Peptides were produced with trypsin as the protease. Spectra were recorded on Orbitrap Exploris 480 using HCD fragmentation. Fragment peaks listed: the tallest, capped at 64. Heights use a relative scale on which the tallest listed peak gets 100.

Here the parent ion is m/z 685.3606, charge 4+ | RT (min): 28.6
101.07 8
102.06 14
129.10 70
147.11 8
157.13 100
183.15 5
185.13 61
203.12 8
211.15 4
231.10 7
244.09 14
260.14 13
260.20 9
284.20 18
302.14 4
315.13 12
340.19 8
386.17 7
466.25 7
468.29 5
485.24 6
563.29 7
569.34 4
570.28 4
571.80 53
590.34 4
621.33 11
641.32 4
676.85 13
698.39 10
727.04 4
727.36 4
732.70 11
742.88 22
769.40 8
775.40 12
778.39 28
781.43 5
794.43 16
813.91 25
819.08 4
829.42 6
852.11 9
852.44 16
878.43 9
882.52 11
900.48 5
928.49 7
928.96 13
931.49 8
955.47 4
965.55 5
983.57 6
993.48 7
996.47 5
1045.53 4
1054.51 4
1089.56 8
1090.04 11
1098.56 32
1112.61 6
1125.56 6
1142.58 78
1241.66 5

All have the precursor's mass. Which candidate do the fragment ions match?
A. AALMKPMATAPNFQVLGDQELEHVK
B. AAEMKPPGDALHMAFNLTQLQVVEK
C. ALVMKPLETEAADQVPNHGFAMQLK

Option C: ALVMKPLETEAADQVPNHGFAMQLK. Totals of matched b and y ions: 3 for A, 1 for B and 27 for C.

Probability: 99%
Labelled peaks: imm. Q at 101.07; imm. E at 102.06; y1-H2O at 129.10; y1 at 147.11; a2 at 157.13; internal PL-CO at 183.15; b2 at 185.13; internal PL at 211.15; internal DQ at 244.09; internal MK at 260.14; y2 at 260.20; b3 at 284.20; internal TEA at 302.14; internal ADQ at 315.13; internal PLE at 340.19; y8++ at 466.25; internal KPLE at 468.29; y10-NH3++ at 563.29; internal PLETE at 570.28; y10++ at 571.80; y5 at 590.34; y11++ at 621.33; internal PLETEA at 641.32; b13-NH3++ at 676.85; y20+++ at 732.70; y13++ at 742.88; y21+++ at 775.40; y14++ at 778.39; y7 at 794.43; y15++ at 813.91; y22+++ at 819.08; y23+++ at 852.11; y23+++ 13C at 852.44; y16++ at 878.43; b8 at 882.52; y17++ at 928.96; y8 at 931.49; b9-H2O at 965.55; b9 at 983.57; y18++ at 993.48; y9 at 1045.53; y20-NH3++ at 1090.04; y20++ at 1098.56; b10 at 1112.61; y10-NH3 at 1125.56; y10 at 1142.58; y11 at 1241.66